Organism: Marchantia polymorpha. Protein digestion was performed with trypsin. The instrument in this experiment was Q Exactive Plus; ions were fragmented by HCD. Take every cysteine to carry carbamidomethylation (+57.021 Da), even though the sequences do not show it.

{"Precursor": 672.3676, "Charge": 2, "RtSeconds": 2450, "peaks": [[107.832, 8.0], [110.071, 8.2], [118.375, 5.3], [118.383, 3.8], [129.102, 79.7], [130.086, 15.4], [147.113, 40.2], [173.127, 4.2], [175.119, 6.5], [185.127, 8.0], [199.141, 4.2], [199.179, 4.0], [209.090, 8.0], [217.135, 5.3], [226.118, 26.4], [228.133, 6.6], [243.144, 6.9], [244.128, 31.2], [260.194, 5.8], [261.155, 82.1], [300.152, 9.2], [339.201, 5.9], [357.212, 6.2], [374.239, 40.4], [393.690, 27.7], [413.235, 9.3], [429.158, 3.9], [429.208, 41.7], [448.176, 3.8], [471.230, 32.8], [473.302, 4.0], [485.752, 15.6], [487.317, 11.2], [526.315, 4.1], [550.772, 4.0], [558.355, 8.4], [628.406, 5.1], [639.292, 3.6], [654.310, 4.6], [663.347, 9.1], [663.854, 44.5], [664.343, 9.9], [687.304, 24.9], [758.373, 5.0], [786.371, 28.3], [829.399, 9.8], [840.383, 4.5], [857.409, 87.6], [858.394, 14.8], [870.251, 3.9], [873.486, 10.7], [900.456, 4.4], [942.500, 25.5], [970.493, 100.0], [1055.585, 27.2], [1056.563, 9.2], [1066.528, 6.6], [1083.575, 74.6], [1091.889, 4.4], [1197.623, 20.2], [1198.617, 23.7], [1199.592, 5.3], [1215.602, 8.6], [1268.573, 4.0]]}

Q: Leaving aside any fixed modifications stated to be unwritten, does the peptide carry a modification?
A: None to report.

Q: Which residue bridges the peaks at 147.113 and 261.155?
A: The difference is 114.042, which corresponds to asparagine (N), residue mass 114.043.

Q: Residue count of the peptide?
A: It contains 12 residues.

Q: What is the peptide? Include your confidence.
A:
1. RAQDSEVALLNK	secure

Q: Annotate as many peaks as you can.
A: 147.11 y1 +K, 261.16 y2 +N, 374.24 y3 +L, 558.36 y5 +AL, 471.23 b4, 687.30 b6 +SE, 786.37 b7 +V, 393.69 b7++, 857.41 b8 +A, 429.21 b8++, 970.49 b9 +L, 485.75 b9++, 1083.58 b10 +L, 1197.62 b11 +N, 129.10 y1-H2O, 130.09 y1-NH3, 243.14 y2-H2O, 244.13 y2-NH3, 357.21 y3-NH3, 840.38 b8-NH3, 758.37 a7, 942.50 a9, 1055.59 a10, 663.85 p-NH3++, 185.13 internal AL, 228.13 internal LN, 413.24 internal EVAL, 1198.62 b11 13C

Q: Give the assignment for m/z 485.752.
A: m/z 485.752 is b9++: the first 9 residues (RAQDSEVAL), charge 2+.

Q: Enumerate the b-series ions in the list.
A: b4, b6, b7, b8, b9, b10 and b11.

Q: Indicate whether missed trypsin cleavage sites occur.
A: Cleavage did not occur after R1; the total is 1.

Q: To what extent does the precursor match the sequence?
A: The m/z should be 672.3675 in theory, so the error is +0.1 ppm.